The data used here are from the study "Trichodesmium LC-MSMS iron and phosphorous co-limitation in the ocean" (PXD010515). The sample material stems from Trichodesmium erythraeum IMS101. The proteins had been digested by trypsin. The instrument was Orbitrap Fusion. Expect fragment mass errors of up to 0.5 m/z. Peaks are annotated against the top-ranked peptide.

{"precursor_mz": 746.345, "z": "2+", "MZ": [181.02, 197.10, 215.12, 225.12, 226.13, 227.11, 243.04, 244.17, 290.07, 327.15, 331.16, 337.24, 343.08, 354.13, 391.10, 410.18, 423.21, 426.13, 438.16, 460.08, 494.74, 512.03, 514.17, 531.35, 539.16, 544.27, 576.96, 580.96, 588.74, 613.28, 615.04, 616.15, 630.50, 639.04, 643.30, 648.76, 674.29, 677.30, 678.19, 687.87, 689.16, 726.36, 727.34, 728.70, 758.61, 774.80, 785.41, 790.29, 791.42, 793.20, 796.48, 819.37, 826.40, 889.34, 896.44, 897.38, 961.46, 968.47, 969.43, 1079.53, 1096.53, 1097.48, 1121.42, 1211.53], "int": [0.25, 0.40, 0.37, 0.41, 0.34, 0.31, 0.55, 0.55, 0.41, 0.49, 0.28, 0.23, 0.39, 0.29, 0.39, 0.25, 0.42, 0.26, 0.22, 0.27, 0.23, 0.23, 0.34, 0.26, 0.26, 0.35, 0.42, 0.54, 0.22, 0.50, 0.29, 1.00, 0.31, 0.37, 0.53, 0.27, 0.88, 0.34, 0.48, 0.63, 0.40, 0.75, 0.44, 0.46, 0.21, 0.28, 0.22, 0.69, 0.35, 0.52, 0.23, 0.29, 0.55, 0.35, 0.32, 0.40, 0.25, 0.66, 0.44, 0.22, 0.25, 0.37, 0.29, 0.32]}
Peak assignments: 244.17 y2 +PK, 391.10 y3 +M[Oxidation], 677.30 y6 +GND, 790.29 y7 +L, 889.34 y8 +V, 243.04 b2 +EL, 225.12 b2-H2O, 354.13 b3-H2O, 514.17 b4-H2O, 215.12 a2, 791.42 y7 isotope
Assignment: ELEC[Carbamidomethyl]AVLGNDM[Oxidation]PK
Certainty: 99%
Also possible: none
Mods: carbamidomethylation on C4 and oxidation on M11
Explained intensity: 19%
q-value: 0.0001
From protein: D-alanine--D-alanine ligase (ddl, Q10X06)
Species: Trichodesmium erythraeum
Order not fixed by the main ion series: E1-L2, E3-A5, G8-D10, P12-K13